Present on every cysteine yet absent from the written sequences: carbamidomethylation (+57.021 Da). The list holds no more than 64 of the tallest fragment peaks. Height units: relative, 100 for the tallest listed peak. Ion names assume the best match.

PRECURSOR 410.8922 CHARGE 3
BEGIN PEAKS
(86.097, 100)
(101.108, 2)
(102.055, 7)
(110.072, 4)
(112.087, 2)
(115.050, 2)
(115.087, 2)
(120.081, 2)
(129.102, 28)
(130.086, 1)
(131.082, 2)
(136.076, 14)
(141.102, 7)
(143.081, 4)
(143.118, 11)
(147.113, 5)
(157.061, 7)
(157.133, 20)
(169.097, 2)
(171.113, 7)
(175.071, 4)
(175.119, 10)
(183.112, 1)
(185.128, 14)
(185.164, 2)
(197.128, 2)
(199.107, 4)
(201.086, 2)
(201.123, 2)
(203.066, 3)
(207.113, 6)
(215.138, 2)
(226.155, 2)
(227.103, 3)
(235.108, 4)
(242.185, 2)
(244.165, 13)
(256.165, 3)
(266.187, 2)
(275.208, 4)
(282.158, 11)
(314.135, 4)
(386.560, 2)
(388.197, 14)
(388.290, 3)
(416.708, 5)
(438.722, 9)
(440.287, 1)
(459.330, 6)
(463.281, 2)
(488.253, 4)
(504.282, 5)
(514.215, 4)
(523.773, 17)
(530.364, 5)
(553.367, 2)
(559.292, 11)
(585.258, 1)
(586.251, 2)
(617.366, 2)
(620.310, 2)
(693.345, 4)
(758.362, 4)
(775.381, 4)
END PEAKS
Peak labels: y1+ +R = 175.12, y4++ +MTR = 282.16, y6+ +PD = 775.38, y6++ = 388.20, y7++ +T = 438.72, y8++ +V = 488.25, y9++ +A = 523.77, y10++ +A = 559.29, b2+ +LA = 185.13, b3+ +A = 256.17, y6-NH3+ = 758.36, a2+ = 157.13, internal AA-CO = 115.09, internal AA = 143.08, internal AV-CO = 143.12, internal AV = 171.11, internal VT-H2O = 183.11, internal TP = 199.11, internal VT = 201.12, internal TPD = 314.14, immonium L/I = 86.10, immonium R-NH3 = 112.09
First choice: LAAVTPDMTRR
Match confidence: 99%
Formula: C51H91N17O16S; Theoretical neutral mass: 1229.6550 Da; Matched intensity: 59%; Bonds covered: 7 of 10; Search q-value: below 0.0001; Species: Caulobacter vibrioides; Neutral mass: 1229.655 Da; Residues the ladder does not order: P6-D7, M8-R10

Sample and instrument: The sample derives from Caulobacter vibrioides. The study maps protein interaction partners of the cell-division regulator DipM and its autolysin targets in Caulobacter crescentus by crosslinking co-immunoprecipitation and mass spectrometry. These runs belong to the SdpA-FLAG bait experiment, in which the FLAG-tagged lytic transglycosylase SdpA is compared with an untagged SdpA control strain. Enzymatic digestion was performed using trypsin. Spectra were acquired by HCD fragmentation; the instrument was Q Exactive Plus.